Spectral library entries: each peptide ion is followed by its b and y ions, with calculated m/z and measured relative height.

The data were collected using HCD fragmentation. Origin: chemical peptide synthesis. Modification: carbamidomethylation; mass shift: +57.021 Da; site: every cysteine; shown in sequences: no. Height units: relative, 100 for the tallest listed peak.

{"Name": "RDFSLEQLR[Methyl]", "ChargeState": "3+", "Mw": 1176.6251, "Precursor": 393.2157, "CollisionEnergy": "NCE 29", "peak_list": [[189.135, 41, "y_1"], [272.135, 21, "b_2"], [302.219, 28, "y_2"], [419.204, 25, "b_3"], [430.277, 67, "y_3"], [506.236, 100, "b_4"], [559.320, 77, "y_4"], [619.320, 45, "b_5"], [672.404, 10, "y_5"], [748.362, 8, "b_6"]]}

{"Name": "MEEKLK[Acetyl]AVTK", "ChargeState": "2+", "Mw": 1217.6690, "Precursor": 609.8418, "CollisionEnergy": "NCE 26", "peak_list": [[147.113, 36, "y_1"], [248.160, 53, "y_2"], [261.090, 50, "b_2"], [347.229, 11, "y_3"], [390.133, 26, "b_3"], [415.279, 13, "y_7 2+"], [418.266, 25, "y_4"], [436.731, 9, "b_7 2+"], [479.800, 100, "y_8 2+"], [486.265, 4, "b_8 2+"], [518.228, 10, "b_4"], [536.789, 9, "b_9 2+"], [544.322, 34, "y_9 2+"], [588.372, 51, "y_5"], [631.312, 22, "b_5"], [701.456, 68, "y_6"], [801.417, 20, "b_6"], [829.551, 40, "y_7"], [872.455, 19, "b_7"], [958.593, 60, "y_8"], [971.523, 37, "b_8"], [1072.571, 20, "b_9"], [1087.636, 19, "y_9"]]}

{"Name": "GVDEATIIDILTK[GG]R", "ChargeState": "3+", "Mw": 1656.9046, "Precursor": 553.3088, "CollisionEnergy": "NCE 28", "peak_list": [[157.097, 55, "b_2"], [175.119, 9, "y_1"], [259.656, 2, "y_3 2+"], [272.124, 22, "b_3"], [316.198, 10, "y_4 2+"], [372.740, 6, "y_5 2+"], [401.167, 6, "b_4"], [417.257, 19, "y_2"], [430.253, 4, "y_6 2+"], [472.204, 6, "b_5"], [486.795, 13, "y_7 2+"], [518.305, 88, "y_3"], [543.338, 9, "y_8 2+"], [573.251, 7, "b_6"], [593.861, 21, "y_9 2+"], [629.380, 27, "y_10 2+"], [631.389, 87, "y_4"], [686.336, 10, "b_7"], [693.901, 12, "y_11 2+"], [742.404, 24, "b_13 2+"], [744.473, 33, "y_5"], [751.415, 75, "y_12 2+"], [799.420, 3, "b_8"], [859.500, 100, "y_6"], [914.447, 10, "b_9"], [972.584, 94, "y_7"], [1027.531, 3, "b_10"], [1085.668, 22, "y_8"], [1186.715, 7, "y_9"], [1257.753, 3, "y_10"]]}